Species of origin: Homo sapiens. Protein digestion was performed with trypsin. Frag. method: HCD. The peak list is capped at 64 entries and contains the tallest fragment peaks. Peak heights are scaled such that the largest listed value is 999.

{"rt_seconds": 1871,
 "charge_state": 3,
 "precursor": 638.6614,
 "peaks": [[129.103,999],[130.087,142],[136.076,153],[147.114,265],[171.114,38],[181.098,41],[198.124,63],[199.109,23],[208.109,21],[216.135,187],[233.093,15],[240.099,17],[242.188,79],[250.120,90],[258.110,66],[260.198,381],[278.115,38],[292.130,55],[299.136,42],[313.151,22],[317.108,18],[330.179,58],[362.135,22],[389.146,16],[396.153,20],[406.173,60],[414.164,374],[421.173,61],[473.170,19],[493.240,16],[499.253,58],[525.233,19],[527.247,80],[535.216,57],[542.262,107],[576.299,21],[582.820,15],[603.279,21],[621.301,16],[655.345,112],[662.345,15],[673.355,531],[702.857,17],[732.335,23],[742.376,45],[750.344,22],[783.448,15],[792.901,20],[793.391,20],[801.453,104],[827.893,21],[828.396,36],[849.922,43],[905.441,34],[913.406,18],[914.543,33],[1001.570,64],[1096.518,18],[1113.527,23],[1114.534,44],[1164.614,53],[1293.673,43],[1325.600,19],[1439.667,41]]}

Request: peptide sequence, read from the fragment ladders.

Since the precursor at m/z 638.6614 has charge 3+, its neutral mass is 1912.962 Da.

y-ion ladder, read starting at the C-terminus, from H2O plus a proton (19.018):
y1 147.114: +128.096 = K
y2 260.198: +113.084 = L/I
y 576.299: +316.101 = a gap (residues unknown)
y 673.355: +97.056 = P
y 801.453: +128.098 = K
y 914.543: +113.090 = L/I
y 1001.570: +87.027 = S
y 1293.673: +292.103 = a gap (could be E + Y, in either order)
What is left from the last y ion to MH+: 620.30 = a gap (residues unknown)

b ladder from the N-terminus, baseline proton = 1.007:
b2 216.135: +215.128 = a gap (could be K + S, in either order)
b3 330.179: +114.044 = N
b4 493.240: +163.061 = Y
b5 621.301: +128.061 = Q
b6 750.344: +129.043 = E
b7 913.406: +163.062 = Y
b9 1113.527: +200.121 = a gap (could be L/I + S, or T + V, in either order)

These steps get as far as {215.128}NYQEYSLKP{316.101}LK, leaving the gaps open. Mass does not tell L from I, so L stands for either.

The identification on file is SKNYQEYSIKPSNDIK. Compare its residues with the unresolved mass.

- SK: calculated 215.127, observed 215.128
- SND: calculated 316.102, observed 316.101
Its calculated mass is 1912.953 Da, and the precursor gives 1912.962.

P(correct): 99%
Annotation: y1-18 (129.103); y1-17 (130.087); imm Y (136.076); y1 (147.114); b2-18 (198.124); b2-17 (199.109); b2 (216.135); QE-18 internal (240.099); y2-18 (242.188); NY-28 internal (250.120); QE internal (258.110); y2 (260.198); NY internal (278.115); YQ internal (292.130); PSN internal (299.136); b3-17 (313.151); SND internal (317.108); b3 (330.179); NYQ internal (406.173); PSND internal (414.164); YQE internal (421.173); b4 (493.240); PSNDI internal (527.247); NYQE internal (535.216); y5 (576.299); y10^2 (582.820); b5 (621.301); y6-18 (655.345); y6 (673.355); y12-17^2 (702.857); b6-18 (732.335); b6 (750.344); y7-18 (783.448); y13^2 (792.901); y7 (801.453); b14^2 (827.893); b14^2 13C (828.396); y14^2 (849.922); b7 (913.406); y8 (914.543); y9 (1001.570); b9 (1113.527); y11 (1293.673)